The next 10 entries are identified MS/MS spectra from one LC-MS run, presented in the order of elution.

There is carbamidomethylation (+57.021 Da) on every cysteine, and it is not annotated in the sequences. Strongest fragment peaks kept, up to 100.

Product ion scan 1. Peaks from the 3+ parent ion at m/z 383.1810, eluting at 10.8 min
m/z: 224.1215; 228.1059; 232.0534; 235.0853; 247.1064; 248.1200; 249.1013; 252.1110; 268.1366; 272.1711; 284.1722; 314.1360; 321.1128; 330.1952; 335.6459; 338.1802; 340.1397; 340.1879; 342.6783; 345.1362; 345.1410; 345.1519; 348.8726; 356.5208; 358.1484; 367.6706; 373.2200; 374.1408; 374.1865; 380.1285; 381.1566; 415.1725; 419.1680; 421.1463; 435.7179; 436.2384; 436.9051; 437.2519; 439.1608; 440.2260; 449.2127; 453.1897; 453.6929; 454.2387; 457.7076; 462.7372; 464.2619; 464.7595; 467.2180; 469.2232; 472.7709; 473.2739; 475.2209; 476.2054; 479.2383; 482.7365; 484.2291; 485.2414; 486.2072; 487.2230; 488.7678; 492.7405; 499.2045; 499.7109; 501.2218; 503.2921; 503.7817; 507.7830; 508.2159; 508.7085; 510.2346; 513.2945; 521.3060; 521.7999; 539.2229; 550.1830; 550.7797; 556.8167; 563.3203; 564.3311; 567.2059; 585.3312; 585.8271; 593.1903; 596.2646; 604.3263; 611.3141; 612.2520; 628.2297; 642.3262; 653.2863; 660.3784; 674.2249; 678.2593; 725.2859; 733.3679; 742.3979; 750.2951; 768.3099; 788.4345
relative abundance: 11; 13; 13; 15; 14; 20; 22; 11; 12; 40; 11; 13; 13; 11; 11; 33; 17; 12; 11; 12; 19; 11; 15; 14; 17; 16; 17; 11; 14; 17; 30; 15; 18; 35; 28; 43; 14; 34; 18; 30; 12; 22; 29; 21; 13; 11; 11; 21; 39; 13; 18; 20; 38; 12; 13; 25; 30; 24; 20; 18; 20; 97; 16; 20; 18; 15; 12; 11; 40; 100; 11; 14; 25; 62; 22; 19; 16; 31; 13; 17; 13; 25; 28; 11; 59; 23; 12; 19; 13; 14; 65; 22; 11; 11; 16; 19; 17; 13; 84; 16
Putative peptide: YNHETENLK (high, 90%)
Chemical formula: C49H74N14O18
Error: -8.2 ppm
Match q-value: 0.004
Residues whose order the peaks leave open: E6-L8
Assigned peaks:
mz,ion
492.7405,y8^2+
484.2291,y8-17^2+
435.7179,y7^2+
604.3263,y5
733.3679,y6
501.2218,b8^2+
503.2921,y4
415.1725,b3
314.1360,b5-18^2+
628.2297,b5-17

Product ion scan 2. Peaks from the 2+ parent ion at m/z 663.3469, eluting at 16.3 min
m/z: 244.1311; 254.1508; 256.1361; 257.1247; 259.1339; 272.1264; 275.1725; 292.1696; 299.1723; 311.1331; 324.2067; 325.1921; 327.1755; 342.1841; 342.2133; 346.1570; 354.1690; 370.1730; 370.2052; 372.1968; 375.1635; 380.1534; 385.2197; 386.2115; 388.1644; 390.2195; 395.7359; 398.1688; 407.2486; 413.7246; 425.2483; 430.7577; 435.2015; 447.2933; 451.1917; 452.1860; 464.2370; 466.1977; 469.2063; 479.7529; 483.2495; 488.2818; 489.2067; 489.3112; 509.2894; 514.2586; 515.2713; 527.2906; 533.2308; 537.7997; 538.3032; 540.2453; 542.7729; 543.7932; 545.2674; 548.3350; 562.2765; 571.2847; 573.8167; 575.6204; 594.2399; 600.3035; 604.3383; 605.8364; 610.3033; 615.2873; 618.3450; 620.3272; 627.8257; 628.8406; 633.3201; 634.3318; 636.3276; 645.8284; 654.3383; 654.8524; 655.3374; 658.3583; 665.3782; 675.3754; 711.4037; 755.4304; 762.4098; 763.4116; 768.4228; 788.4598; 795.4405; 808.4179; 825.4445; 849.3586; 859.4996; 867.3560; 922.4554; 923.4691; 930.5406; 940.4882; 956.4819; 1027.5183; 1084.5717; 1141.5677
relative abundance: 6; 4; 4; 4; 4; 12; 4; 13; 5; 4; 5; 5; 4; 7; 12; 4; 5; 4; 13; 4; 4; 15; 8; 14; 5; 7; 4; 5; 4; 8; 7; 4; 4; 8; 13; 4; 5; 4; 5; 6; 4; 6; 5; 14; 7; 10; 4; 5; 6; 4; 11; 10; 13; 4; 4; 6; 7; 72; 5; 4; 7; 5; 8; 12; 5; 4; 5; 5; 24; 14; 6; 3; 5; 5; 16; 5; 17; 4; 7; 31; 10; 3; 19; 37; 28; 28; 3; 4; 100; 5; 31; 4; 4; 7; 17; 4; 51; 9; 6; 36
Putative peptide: ALGGAMGGYTTAKK (very high, 99%)
Chemical formula: C57H96N16O18S
Error: -1.3 ppm
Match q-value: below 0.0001
Residues whose order the peaks leave open: T11-K14
Assigned peaks:
mz,ion
825.4445,y8
571.2847,y12^2+
956.4819,y9
1141.5677,y12
768.4228,y7
627.8257,y13^2+
654.3383,p-18^2+
370.2052,b5
542.7729,y11^2+
342.2133,a5
514.2586,y10^2+
711.4037,y6
1027.5183,y10
447.2933,y4
562.2765,y12-18^2+
548.3350,y5
299.1723,b4
808.4179,y8-17
615.2873,b8

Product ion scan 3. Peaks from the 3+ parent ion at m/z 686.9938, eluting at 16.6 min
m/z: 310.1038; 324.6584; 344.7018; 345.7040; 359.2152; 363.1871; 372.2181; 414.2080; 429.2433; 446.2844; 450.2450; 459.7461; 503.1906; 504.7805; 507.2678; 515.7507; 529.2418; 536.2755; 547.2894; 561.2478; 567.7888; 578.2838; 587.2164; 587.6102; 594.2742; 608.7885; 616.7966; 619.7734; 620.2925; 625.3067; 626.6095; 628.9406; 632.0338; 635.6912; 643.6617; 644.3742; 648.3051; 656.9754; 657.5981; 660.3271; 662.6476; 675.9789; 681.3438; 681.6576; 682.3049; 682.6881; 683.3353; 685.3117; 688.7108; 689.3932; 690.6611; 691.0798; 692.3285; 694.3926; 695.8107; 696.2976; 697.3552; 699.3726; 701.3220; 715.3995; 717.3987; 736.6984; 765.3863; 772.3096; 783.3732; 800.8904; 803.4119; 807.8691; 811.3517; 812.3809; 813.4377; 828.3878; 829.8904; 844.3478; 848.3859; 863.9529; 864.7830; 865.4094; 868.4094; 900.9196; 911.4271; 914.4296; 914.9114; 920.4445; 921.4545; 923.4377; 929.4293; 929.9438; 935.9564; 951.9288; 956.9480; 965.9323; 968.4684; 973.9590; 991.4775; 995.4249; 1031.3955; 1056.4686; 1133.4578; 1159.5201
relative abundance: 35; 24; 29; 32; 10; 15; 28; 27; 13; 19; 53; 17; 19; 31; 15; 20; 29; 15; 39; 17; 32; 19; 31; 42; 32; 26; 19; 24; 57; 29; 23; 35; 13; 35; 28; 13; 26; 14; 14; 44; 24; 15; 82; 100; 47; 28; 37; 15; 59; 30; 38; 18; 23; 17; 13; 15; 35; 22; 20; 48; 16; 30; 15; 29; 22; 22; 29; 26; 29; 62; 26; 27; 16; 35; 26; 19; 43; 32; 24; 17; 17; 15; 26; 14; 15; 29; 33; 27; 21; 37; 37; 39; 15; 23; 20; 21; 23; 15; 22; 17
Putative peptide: RAGEFSYNETTDKDINAK (high, 90%)
Chemical formula: C87H135N25O33
Error: -2.8 ppm
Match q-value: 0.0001
Residues whose order the peaks leave open: A2-E4, F5-S6, Y7-N8, E9-T11, K13-D14, I15-A17
Assigned peaks:
mz,ion
951.9288,y17^2+
956.9480,b17^2+
567.7888,y10^2+
344.7018,y6^2+
803.4119,y7
414.2080,b4
807.8691,b14^2+
648.3051,b6
619.7734,b11-18^2+
324.6584,b6^2+

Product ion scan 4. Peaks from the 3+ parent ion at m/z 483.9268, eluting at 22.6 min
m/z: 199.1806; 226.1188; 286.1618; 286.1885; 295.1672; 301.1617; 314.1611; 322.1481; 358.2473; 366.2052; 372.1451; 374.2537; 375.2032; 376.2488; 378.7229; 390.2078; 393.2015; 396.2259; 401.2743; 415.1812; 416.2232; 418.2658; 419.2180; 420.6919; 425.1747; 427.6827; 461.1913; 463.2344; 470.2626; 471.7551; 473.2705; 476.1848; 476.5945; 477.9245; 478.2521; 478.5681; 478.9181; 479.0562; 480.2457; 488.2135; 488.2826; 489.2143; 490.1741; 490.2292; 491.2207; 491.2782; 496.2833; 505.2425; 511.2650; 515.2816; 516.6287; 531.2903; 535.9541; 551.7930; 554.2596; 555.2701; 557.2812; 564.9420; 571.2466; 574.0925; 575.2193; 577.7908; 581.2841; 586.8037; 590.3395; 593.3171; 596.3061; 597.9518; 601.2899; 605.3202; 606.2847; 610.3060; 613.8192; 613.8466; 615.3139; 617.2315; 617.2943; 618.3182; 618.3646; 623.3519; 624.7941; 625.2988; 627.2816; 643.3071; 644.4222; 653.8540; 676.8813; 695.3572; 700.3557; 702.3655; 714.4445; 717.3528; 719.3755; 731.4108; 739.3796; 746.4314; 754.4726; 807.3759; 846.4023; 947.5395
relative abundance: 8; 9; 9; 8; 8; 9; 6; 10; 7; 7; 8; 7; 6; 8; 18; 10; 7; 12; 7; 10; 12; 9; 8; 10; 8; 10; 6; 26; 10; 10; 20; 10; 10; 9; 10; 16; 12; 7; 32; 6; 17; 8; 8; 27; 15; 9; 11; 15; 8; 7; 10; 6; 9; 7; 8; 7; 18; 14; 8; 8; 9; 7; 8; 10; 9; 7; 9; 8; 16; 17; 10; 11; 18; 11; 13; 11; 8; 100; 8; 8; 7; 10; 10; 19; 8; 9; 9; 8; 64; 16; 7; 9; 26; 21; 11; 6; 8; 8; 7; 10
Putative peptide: DKNFLTIEDARK (high, 90%)
Chemical formula: C63H104N18O21
Error: -2.6 ppm
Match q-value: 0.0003
Residues whose order the peaks leave open: D1-F4, I7-D9, A10-K12
Assigned peaks:
mz,ion
618.3182,b5
719.3755,b6
731.4108,y6
473.2705,y8^2+
601.2899,b5-17
505.2425,b4
478.2521,p-17^3+
477.9245,p-18^3+
226.1188,b2-18
286.1885,y2-17
366.2052,y6^2+
374.2537,y3
375.2032,int(NFL)
488.2135,b4-17

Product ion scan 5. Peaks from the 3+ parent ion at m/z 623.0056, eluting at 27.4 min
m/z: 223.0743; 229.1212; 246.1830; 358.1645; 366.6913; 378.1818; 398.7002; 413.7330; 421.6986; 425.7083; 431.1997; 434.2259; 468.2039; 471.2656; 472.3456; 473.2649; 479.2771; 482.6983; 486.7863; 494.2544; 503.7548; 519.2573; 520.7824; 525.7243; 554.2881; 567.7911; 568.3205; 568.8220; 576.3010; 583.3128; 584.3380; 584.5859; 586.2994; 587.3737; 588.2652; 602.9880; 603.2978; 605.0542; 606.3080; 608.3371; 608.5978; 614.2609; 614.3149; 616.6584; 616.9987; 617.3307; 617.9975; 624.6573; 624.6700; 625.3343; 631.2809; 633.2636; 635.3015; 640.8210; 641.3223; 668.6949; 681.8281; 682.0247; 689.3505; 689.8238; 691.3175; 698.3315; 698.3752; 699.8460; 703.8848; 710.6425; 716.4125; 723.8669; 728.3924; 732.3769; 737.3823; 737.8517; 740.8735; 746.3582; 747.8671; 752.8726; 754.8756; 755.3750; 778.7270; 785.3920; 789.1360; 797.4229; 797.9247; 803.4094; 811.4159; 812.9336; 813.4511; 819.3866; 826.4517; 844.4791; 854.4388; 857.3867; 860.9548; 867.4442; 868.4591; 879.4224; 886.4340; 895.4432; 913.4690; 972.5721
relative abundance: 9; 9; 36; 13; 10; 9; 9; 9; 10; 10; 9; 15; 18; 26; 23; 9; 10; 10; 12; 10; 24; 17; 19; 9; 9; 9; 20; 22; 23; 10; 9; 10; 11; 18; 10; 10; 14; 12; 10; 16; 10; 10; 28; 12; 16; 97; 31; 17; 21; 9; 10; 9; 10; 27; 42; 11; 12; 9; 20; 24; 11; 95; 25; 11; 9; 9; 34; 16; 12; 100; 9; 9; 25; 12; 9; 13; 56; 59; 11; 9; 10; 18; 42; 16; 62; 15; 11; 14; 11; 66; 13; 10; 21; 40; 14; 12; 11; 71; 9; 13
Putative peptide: SRLNFNYKQEDLIVK (very high, 99%)
Chemical formula: C84H135N23O25
Error: -2.7 ppm
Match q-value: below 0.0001
Residues whose order the peaks leave open: S1-N4
Assigned peaks:
mz,ion
732.3769,b6
617.3307,p-17^3+
698.3315,b11^2+
895.4432,b7
844.4791,y7
811.4159,b13^2+
755.3750,b12^2+ isotope
754.8756,b12^2+
867.4442,a7
246.1830,y2
716.4125,y6
640.8210,b10^2+
471.2656,b4
689.8238,b11-17^2+
503.7548,b8-17^2+
576.3010,b9^2+
472.3456,y4
568.8220,y9^2+ isotope
860.9548,b14^2+
568.3205,y9^2+
587.3737,y5
616.9987,p-18^3+
972.5721,y8
486.7863,y8^2+
746.3582,b12-17^2+
826.4517,y7-18
366.6913,b6^2+
413.7330,y7-18^2+
625.3343,y10^2+
567.7911,b9-17^2+

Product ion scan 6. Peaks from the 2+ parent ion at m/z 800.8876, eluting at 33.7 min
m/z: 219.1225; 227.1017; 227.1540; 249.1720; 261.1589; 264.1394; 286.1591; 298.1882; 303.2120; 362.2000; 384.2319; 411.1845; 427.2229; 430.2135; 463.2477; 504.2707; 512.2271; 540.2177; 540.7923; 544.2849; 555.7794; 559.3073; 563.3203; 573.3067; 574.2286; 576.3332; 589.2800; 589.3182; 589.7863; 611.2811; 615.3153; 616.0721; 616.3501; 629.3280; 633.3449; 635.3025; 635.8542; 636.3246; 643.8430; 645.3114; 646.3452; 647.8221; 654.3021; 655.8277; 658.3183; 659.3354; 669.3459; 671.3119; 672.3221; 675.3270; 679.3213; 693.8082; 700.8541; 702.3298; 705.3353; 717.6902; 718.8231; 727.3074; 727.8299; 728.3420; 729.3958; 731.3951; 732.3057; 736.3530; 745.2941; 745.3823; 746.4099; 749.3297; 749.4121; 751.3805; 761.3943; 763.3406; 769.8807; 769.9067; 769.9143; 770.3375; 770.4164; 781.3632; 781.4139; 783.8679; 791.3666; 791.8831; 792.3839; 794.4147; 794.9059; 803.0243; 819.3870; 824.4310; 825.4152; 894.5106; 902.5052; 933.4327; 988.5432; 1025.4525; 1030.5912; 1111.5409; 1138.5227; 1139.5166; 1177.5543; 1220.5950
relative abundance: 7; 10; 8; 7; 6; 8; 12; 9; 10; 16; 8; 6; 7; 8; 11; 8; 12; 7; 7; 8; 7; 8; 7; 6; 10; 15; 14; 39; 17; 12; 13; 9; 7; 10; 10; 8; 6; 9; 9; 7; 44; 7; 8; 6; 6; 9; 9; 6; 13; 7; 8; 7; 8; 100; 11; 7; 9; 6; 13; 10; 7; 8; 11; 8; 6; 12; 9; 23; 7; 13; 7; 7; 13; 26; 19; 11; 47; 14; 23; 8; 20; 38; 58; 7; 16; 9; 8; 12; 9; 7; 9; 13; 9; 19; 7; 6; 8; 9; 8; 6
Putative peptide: RSFWGDEFITNTK (very high, 99%)
Chemical formula: C73H105N19O22
Error: -4.7 ppm
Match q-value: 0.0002
Residues whose order the peaks leave open: R1-S2, F3-D6, E7-F8, N11-T12
Assigned peaks:
mz,ion
792.3839,p-17^2+
791.8831,p-18^2+
749.3297,b6
1025.4525,b8
362.2000,y3
576.3332,y5
727.8299,b12^2+
611.2811,b10-18^2+
463.2477,y4
732.3057,b6-17
1139.5166,b9 isotope
718.8231,b12-18^2+
559.3073,y5-17
679.3213,y11^2+
1138.5227,b9

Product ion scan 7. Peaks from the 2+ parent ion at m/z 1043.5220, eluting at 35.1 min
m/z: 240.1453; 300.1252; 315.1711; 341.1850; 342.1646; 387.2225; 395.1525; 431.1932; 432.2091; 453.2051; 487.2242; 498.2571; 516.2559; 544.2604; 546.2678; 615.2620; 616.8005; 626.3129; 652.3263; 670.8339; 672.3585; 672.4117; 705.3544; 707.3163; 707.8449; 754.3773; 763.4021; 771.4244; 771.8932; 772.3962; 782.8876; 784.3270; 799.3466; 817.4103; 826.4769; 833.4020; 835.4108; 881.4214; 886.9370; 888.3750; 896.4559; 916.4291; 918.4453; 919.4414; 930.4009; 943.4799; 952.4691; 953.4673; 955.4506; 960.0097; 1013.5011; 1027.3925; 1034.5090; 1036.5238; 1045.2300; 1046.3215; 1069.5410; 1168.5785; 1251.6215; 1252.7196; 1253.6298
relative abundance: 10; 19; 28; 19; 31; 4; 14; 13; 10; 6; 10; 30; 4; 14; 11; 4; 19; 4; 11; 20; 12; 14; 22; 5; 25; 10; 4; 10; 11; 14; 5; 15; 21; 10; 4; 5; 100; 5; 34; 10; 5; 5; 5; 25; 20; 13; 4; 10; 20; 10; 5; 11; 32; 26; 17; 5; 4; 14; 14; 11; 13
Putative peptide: IAETEKYPHVTFFFSGGR (high, 90%)
Chemical formula: C98H140N24O27
Error: -1.2 ppm
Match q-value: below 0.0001
Residues whose order the peaks leave open: I1-E3, T4-E5, P8-H9, T11-R18
Assigned peaks:
mz,ion
835.4108,b7
886.9370,y15^2+
1034.5090,p-18^2+
707.8449,y12^2+
919.4414,b16-17^2+
772.3962,y13^2+ isotope
544.2604,b5
1168.5785,b10
1251.6215,y11
672.3585,b6
652.3263,y6-18
771.8932,y13^2+
918.4453,y8
626.3129,y11^2+
1069.5410,b9

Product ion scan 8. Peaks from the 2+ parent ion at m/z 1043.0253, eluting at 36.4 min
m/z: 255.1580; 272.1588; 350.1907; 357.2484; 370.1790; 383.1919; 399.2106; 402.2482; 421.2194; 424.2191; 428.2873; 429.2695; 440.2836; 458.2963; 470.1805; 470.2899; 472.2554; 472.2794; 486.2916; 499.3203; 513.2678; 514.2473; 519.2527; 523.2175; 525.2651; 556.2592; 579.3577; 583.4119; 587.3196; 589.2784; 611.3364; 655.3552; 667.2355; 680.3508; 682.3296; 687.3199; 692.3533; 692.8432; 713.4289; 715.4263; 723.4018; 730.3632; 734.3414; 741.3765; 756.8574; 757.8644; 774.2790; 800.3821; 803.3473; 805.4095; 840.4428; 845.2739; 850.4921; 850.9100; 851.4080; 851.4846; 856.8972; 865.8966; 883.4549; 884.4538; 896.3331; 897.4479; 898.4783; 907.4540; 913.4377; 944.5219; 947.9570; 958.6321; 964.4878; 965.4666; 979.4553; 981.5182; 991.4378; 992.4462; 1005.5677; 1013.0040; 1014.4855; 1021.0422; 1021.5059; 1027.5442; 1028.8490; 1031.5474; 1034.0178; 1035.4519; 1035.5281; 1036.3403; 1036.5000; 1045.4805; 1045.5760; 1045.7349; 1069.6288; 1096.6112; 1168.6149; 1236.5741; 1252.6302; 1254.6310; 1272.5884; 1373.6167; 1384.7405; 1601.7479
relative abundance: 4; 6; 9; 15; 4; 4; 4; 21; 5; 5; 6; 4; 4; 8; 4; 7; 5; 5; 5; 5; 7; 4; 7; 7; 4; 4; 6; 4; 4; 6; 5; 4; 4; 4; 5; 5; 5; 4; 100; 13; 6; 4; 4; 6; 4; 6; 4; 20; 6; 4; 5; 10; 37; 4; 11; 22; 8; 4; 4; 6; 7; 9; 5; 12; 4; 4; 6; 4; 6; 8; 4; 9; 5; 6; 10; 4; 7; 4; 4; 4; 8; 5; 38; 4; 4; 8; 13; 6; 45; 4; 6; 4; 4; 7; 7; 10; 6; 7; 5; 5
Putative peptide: GTLLTSEECLMHPTIQVR (very high, 99%)
Chemical formula: C88H149N25O29S2
Error: -1.6 ppm
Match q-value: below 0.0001
Residues whose order the peaks leave open: G1-L3, P13-I15, Q16-R18
Assigned peaks:
mz,ion
713.4289,y6
1034.0178,p-18^2+
850.4921,y7
402.2482,y3
800.3821,y13^2+
907.4540,y15^2+
1254.6310,y10
897.4479,b16-18^2+
981.5182,y8
458.2963,a5
272.1588,b3
964.4878,y8-17
991.4378,b9
486.2916,b5
692.3533,y11^2+
429.2695,int(TLLT)
756.8574,y12^2+
850.9100,y14^2+

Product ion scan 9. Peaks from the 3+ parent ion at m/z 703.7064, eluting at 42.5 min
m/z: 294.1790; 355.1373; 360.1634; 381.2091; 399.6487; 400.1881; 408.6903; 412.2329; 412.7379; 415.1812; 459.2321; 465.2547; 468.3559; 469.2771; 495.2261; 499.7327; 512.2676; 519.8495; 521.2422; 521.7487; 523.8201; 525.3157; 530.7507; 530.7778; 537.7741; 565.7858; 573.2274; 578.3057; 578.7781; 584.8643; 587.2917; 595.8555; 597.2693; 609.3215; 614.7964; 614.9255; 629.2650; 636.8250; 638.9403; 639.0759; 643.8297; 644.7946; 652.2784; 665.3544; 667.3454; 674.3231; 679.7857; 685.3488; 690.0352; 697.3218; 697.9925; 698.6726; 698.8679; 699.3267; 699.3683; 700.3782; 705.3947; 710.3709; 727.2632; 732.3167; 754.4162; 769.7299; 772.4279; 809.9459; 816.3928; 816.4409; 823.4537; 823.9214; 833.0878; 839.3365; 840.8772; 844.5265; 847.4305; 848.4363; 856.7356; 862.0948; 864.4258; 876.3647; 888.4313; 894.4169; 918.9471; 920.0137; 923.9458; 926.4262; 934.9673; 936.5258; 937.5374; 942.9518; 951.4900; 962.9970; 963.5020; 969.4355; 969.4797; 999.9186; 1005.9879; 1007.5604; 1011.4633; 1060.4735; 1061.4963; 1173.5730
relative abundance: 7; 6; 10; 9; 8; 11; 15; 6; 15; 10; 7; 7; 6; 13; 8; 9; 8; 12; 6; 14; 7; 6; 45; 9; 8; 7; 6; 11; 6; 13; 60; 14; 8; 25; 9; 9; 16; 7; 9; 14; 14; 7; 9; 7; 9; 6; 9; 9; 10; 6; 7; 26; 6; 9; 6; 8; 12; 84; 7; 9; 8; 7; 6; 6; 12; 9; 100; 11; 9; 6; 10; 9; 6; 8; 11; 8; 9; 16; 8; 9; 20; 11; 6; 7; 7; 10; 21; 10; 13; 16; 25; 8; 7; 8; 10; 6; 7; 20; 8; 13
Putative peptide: ALNEKEPYDLLITDLSFK (very high, 99%)
Chemical formula: C97H153N21O31
Error: -3.2 ppm
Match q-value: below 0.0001
Residues whose order the peaks leave open: A1-L2, N3-E6, P7-D9, D14-L15, F17-K18
Assigned peaks:
mz,ion
823.4537,y7
710.3709,y6
587.2917,b10^2+
530.7507,b9^2+
609.3215,y5
963.5020,y16^2+ isotope
1060.4735,b9
962.9970,y16^2+
643.8297,b11^2+
521.7487,b9-18^2+
1173.5730,b10
936.5258,y8
381.2091,y3
685.3488,b6
667.3454,b6-18
700.3782,b12^2+
294.1790,y2
412.2329,y7^2+
525.3157,y9^2+
578.7781,b10-17^2+

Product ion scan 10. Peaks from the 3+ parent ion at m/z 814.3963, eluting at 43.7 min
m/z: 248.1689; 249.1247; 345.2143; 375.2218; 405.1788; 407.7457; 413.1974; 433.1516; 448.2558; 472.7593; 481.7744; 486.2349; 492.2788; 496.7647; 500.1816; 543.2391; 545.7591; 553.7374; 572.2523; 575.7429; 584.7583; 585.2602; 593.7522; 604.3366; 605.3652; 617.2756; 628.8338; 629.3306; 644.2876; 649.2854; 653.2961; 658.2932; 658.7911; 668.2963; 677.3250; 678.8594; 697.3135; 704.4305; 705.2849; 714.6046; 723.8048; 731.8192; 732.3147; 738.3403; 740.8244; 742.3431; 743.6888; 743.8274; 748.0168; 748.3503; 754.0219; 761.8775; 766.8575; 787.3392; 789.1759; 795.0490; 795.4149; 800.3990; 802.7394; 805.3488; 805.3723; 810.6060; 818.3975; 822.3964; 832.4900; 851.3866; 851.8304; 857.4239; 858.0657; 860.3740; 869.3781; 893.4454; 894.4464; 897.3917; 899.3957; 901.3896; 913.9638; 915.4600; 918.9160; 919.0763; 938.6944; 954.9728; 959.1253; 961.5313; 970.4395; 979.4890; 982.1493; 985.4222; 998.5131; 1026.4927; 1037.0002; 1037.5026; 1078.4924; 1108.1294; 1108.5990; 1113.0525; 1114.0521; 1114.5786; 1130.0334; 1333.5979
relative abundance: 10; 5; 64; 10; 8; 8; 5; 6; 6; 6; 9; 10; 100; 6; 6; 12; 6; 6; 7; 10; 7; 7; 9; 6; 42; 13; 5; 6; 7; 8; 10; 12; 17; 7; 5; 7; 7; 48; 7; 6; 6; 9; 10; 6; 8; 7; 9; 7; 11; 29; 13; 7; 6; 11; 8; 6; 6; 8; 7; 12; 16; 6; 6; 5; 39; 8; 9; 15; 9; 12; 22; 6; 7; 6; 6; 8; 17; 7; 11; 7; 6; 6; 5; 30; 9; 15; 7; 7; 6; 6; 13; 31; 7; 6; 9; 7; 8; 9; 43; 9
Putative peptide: TDTEAEHLSTTFFEQVLFPTK (very high, 99%)
Chemical formula: C111H165N25O37
Error: -5.2 ppm
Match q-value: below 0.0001
Residues whose order the peaks leave open: T1-D2, T3-L8, S9-T10, T11-F12, P19-K21
Assigned peaks:
mz,ion
492.2788,y4
345.2143,y3
704.4305,y6
605.3652,y5
832.4900,y7
961.5313,y8
869.3781,b15^2+
658.7911,b12-18^2+ isotope
805.3488,b14^2+
658.2932,b12-18^2+
543.2391,b10^2+
860.3740,b15-18^2+
918.9160,b16^2+
732.3147,b13-18^2+ isotope
731.8192,b13-18^2+
1108.5990,y9
1333.5979,b12
740.8244,b13^2+
407.7457,y7-18^2+
585.2602,b11-18^2+ isotope
1113.0525,y19^2+
678.8594,y11^2+
584.7583,b11-18^2+
897.3917,b8
472.7593,y8-17^2+
249.1247,int(TF)

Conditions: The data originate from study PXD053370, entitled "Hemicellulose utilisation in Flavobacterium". Taxon: Flavobacterium sp. F52. Experimental condition: strain: DSM2064 (UW101); material: whole cells; medium: minimal A medium with glucose. The peptides result from digestion with trypsin. Mass spectrometer used: Orbitrap Fusion.